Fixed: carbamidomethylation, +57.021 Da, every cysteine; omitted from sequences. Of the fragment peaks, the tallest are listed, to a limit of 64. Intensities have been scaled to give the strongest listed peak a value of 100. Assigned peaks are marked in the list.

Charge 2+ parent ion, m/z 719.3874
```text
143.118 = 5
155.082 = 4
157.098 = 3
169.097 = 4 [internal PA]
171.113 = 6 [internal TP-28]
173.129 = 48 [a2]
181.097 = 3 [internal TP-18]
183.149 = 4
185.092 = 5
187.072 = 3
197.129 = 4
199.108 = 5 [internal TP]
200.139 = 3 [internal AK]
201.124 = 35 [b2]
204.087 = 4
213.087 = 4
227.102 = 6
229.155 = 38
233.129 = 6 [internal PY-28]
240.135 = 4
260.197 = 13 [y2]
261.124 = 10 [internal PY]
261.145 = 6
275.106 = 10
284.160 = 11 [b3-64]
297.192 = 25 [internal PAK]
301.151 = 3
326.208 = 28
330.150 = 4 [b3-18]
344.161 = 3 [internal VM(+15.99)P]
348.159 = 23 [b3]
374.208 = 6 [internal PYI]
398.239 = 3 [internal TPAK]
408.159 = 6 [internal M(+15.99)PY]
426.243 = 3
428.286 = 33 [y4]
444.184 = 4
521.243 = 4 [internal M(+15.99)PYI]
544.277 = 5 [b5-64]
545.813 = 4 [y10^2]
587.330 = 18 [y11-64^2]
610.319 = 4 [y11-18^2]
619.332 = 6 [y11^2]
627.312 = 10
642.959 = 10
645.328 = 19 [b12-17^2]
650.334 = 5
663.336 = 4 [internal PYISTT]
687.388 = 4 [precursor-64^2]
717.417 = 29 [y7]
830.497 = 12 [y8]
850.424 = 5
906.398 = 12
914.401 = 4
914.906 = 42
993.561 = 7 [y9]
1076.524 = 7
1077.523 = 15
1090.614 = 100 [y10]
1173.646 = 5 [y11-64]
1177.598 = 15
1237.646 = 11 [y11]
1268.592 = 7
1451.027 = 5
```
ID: TVM(+15.99)PYISTTPAKL
Conf.: 0.99
Close rivals: n/a
PTMs: oxidation on M3; Elemental formula: C65H108N14O20S; Theoretical neutral mass: 1436.7585 Da; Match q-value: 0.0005; Protein match: Integrin beta-1 (Itgb1, P09055); Species: Mus musculus; Observed mass: 1436.760 Da; Order not shown by the fragments: T1-V2, S7-T9, P10-A11, K12-L13

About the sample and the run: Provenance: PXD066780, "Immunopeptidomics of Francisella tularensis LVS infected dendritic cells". Digestion protocol: none (no protease). Mass spectrometer used: Q Exactive.